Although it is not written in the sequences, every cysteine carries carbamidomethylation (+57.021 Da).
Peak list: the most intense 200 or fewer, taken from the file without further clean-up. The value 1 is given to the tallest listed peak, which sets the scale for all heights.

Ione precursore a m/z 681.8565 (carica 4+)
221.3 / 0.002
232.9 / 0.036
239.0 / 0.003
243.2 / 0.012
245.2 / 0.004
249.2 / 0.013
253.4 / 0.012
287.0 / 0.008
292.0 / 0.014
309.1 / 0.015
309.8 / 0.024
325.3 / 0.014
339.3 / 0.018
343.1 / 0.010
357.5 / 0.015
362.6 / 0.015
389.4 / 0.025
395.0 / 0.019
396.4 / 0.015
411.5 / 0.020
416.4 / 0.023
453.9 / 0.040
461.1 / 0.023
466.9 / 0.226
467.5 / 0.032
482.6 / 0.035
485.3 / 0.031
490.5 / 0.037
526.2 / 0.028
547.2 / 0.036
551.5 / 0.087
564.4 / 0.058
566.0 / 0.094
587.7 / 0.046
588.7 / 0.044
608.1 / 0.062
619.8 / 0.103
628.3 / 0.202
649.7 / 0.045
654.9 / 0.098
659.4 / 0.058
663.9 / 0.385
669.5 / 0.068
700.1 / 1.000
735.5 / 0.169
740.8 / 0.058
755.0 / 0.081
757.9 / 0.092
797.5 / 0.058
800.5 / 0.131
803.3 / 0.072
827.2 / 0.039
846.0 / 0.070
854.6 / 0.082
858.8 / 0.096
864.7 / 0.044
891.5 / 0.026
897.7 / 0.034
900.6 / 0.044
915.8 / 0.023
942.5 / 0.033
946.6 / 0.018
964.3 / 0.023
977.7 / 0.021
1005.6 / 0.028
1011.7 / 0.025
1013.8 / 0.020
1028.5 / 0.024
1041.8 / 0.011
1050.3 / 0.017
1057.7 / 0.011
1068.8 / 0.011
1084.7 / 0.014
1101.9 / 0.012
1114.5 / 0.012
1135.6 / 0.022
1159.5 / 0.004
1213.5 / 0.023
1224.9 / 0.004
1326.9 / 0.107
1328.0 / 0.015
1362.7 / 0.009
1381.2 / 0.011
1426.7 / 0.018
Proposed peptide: RLTAIIEEAEEAPGARPQLQDAW[Trp->Kynurenin]R
Estimated confidence: less likely, 30%
Observed mass: 2723.397 Da
Assignments: 551.5 = y4; 700.1 = y12^2+; 735.5 = y13^2+; 864.7 = y15^2+; 797.5 = b7; 628.3 = b11^2+; 1326.9 = b12; 663.9 = b12^2+; 854.6 = b16^2+; 654.9 = b12-H2O^2+; 757.9 = b21-H2O^3+; 1328.0 = b12 M+1

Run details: The biological source of the sample is Homo sapiens. Recorded for this sample: strain: MCF-7; material: cells; extract: immunoprecipitate, in-gel trypsin digest. The sample was digested using trypsin. Fragments were measured at unit resolution, so match them within 0.5 m/z.